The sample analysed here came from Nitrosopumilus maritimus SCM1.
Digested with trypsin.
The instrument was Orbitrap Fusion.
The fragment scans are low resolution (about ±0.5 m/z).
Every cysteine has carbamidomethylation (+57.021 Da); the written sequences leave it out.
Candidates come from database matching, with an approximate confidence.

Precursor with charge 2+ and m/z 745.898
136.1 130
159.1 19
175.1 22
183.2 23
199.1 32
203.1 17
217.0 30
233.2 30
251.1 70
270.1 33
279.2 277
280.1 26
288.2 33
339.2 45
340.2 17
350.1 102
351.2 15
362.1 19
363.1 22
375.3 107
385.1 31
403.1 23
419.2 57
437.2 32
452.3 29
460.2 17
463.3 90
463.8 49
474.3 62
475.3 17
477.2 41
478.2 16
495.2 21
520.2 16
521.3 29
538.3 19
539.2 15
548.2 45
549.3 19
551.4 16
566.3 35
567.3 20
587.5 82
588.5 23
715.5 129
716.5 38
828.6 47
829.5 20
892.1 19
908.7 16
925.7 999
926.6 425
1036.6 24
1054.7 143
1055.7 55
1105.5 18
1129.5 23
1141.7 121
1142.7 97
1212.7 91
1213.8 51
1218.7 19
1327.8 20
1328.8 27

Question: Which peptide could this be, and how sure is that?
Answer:
#1 YDASEPIQLVSLR - almost certain, 99%

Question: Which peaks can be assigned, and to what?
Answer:
ion	m/z
y8+	925.7
y8+ iso1	926.6
b2+	279.2
y9+	1054.7
y6+	715.5
y10+	1141.7
y3+	375.3
b3+	350.1
y10+ iso1	1142.7
y11+	1212.7
y8++	463.3
y5+	587.5
a2+	251.1
y4+	474.3
b4-H2O+	419.2
y9+ iso1	1055.7
y11+ iso1	1213.8
y7+	828.6
b5-H2O+	548.2
y6+ iso1	716.5
b5+	566.3
y2+	288.2
b4+	437.2
y9-H2O+	1036.6
y5+ iso1	588.5
y1+	175.1
y7+ iso1	829.5
b5-H2O+ iso1	549.3
y4+ iso1	475.3
b3+ iso1	351.2

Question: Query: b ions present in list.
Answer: b2, b3, b4 and b5.

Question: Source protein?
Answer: Blue (Type 1) copper domain protein (Nmar_1129, A9A4P7), residues 216 to 228.

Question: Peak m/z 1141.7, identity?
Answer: m/z 1141.7 is due to y10+, that is, the last 10 residues (SEPIQLVSLR), charge 1+.